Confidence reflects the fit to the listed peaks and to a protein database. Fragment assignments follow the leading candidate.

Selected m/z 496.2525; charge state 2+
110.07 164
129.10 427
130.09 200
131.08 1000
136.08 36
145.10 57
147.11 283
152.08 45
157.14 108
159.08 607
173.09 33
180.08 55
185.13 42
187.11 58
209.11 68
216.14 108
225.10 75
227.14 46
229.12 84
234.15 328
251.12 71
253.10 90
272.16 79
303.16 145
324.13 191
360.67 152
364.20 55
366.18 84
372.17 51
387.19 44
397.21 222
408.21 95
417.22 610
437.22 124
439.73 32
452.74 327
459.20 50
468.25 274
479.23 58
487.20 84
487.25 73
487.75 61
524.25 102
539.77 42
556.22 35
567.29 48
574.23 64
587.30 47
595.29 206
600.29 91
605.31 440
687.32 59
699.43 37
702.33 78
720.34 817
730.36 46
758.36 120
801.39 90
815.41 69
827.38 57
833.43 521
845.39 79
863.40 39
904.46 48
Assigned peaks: 147.11 = y(1) +K, 234.15 = y(2) +S, 397.21 = y(3) +Y, 468.25 = y(4) +A, 605.31 = y(5) +H, 303.16 = y(5) 2+, 720.34 = y(6) +D, 360.67 = y(6) 2+, 833.43 = y(7) +I, 417.22 = y(7) 2+, 904.46 = y(8) +A, 452.74 = y(8) 2+, 159.08 = b(2) +SA, 272.16 = b(3) +I, 387.19 = b(4) +D, 524.25 = b(5) +H, 595.29 = b(6) +A, 758.36 = b(7) +Y, 845.39 = b(8) +S, 129.10 = y(1)-H2O, 130.09 = y(1)-NH3, 216.14 = y(2)-H2O, 587.30 = y(5)-H2O, 702.33 = y(6)-H2O, 815.41 = y(7)-H2O, 408.21 = y(7)-H2O 2+, 827.38 = b(8)-H2O, 131.08 = a(2), 567.29 = a(6), 730.36 = a(7), 157.14 = int(AI-CO), 185.13 = int(AI), 209.11 = int(HA), 225.10 = int(DH-CO), 229.12 = int(ID), 253.10 = int(DH), 324.13 = int(DHA), 366.18 = int(IDH), 372.17 = int(HAY), 437.22 = int(AIDH), 459.20 = int(HAYS), 487.20 = int(DHAY), 110.07 = imm(H), 136.08 = imm(Y)
Peptide candidates: {"SAIDHAYSK": "99%"}
Formula: C43H66N12O15
Cleavages seen: 8 of 8
Source protein: Small ribosomal subunit protein bS20 (rpsT, A0AB35G214)
Position in protein: 55-63
Measured neutral mass: 990.490 Da
Cleavage: one end was not made by the enzyme

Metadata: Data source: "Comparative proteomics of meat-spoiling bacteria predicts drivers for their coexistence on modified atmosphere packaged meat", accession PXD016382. Sample details: material: bacterial cells; medium: meat simulation medium; time: exponential growth phase. Proteolysis: trypsin. Acquisition: HCD on Q Exactive HF-X.